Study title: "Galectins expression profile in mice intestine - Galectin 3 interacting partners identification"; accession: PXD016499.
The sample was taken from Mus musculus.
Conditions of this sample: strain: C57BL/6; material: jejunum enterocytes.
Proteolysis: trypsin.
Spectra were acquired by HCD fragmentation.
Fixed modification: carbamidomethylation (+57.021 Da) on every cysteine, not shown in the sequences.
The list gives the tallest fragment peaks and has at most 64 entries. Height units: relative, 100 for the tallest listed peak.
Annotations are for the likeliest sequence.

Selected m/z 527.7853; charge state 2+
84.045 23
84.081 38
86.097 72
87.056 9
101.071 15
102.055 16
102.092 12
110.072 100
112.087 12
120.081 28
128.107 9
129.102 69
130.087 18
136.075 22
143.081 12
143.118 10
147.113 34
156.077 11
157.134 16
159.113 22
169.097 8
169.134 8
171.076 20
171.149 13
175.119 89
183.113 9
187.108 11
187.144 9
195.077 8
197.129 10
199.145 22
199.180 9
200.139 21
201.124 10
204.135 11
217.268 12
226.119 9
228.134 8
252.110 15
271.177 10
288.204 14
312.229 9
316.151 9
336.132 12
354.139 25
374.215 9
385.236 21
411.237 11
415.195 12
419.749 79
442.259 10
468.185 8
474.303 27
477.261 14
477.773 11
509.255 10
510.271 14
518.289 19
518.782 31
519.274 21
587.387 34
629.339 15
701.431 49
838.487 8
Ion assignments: y1 = 175.119; y2 = 288.204; y4 = 474.303; y5 = 587.387; y6 = 701.431; y7 = 838.487; y7(2+) = 419.749; y8(2+) = 477.261; b3 = 354.139; b4 = 468.185; y2-NH3 = 271.177; y7-NH3(2+) = 411.237; b3-H2O = 336.132; parent-H2O(2+) = 518.782; parent-NH3(2+) = 519.274; int. SV-CO = 159.113; int. SV-H2O = 169.097; int. LS-H2O = 183.113; int. SV = 187.108; int. NL-CO = 200.139; int. LS = 201.124; int. NL = 228.134; int. HN = 252.110; immonium L/I = 86.097; immonium N = 87.056; immonium H = 110.072; immonium R-NH3 = 112.087
Matches:
1) TDHNLSVLR | 99%
Modifications: none
Monoisotopic mass: 1053.5567 Da
Share of listed intensity explained: 55%
Bond coverage: 7 of 8
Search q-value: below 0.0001
Protein: Protein mono-ADP-ribosyltransferase PARP12 (Parp12, Q8BZ20)
Position in protein: 129-137
Precursor neutral mass: 1053.556 Da